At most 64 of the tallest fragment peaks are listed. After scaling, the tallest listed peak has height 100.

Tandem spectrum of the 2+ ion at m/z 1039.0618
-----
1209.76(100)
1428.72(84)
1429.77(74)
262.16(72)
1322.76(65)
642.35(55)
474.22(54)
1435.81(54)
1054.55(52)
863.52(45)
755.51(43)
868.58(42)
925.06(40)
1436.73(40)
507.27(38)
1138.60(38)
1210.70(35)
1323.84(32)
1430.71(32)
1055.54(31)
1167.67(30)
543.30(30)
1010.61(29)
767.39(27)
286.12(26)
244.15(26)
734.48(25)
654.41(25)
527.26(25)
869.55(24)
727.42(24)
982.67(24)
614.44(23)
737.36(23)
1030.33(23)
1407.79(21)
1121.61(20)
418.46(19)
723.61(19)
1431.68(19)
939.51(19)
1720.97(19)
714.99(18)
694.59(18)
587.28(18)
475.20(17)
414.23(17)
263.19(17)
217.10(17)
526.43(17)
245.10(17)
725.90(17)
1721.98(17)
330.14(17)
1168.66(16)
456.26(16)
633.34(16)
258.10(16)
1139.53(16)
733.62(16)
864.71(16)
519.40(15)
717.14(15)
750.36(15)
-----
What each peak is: 418.46 = y4, 519.40 = y5 +T, 633.34 = y6 +N, 863.52 = y8 +TE, 1010.61 = y9 +F, 1138.60 = y10 +Q, 1209.76 = y11 +A, 1322.76 = y12 +L, 1435.81 = y13 +L, 1720.97 = y16 +GEV, 925.06 = y17 2+ +K, 982.67 = y18 2+ +D, 414.23 = b4, 543.30 = b5 +E, 642.35 = b6 +V, 755.51 = b7 +L, 868.58 = b8 +L, 939.51 = b9 +A, 1121.61 = y10-NH3, 526.43 = b5-NH3, 737.36 = b7-H2O, 614.44 = a6, 727.42 = a7, 1030.33 = prec-H2O 2+, 864.71 = y8 13C, 869.55 = b8 13C, 1139.53 = y10 13C, 1210.70 = y11 13C, 1323.84 = y12 13C, 1436.73 = y13 13C, 1721.98 = y16 13C
ID: LDKGEVLLAQFTENTSAIK (0.99)
PTMs: none; Theoretical neutral mass: 2076.1103 Da; Protein: Transcription attenuation protein MtrB (Ccel_1460, B8I1Y8); Protein positions: 41-59; Taxon: Ruminiclostridium cellulolyticum; Order taken from the database: T12-E13, S16-K19

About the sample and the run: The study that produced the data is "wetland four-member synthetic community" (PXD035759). Sample conditions: organism: Ruminiclostridium cellulolyticum + Desulfovibrio vulgaris + Methanospirillum hungatei + Methanosaeta concilii; strain: H10 + Hildenborough + JF-1 + GP6; material: cells (quad-culture cell pellet); medium: modified VM medium with 10 g/L cellulose. The peptides come from proteins digested with trypsin. Run on LTQ Orbitrap Elite, fragmented with HCD. Fragment m/z values are accurate only to about 0.5.